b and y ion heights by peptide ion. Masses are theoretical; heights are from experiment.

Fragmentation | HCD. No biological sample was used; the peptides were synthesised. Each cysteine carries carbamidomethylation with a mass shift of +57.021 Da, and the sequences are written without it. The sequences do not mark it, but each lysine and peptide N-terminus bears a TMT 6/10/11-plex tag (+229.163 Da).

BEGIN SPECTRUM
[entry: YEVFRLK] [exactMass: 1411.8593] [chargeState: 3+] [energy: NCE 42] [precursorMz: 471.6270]
	323.234   2 = y3 2+
	376.276   66 = y1
	393.234   33 = b1
	396.768   3 = y4 2+
	446.303   17 = y5 2+
	462.761   14 = b5 2+
	489.360   56 = y2
	510.824   10 = y6 2+
	519.303   1 = b6 2+
	522.276   100 = b2
	621.345   50 = b3
	768.413   11 = b4
	792.529   2 = y4
	1020.640   1 = y6
END SPECTRUM

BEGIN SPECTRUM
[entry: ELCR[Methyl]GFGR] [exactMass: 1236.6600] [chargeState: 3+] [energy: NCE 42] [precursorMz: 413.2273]
	175.119   56 = y1
	232.140   37 = y2
	303.677   6 = y5 2+
	359.213   100 = b1
	379.209   23 = y3
	383.693   6 = y6 2+
	401.726   7 = b4 2+
	430.237   8 = b5 2+
	436.230   88 = y4
	440.235   21 = y7 2+
	472.297   42 = b2
	503.771   5 = b6 2+
	632.328   13 = b3
END SPECTRUM

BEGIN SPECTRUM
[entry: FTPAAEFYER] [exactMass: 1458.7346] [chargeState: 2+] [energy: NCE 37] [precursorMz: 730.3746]
	175.119   100 = y1
	304.162   8 = y2
	377.239   86 = b1
	467.225   7 = y3
	478.286   66 = b2
	491.735   4 = y8 2+
	614.293   50 = y4
	646.376   36 = b4
	717.413   41 = b5
	743.336   8 = y5
	814.373   11 = y6
	846.456   88 = b6
	885.410   10 = y7
	982.463   100 = y8
	993.524   37 = b7
	1083.510   44 = y9
	1156.588   10 = b8
	1285.630   22 = b9
END SPECTRUM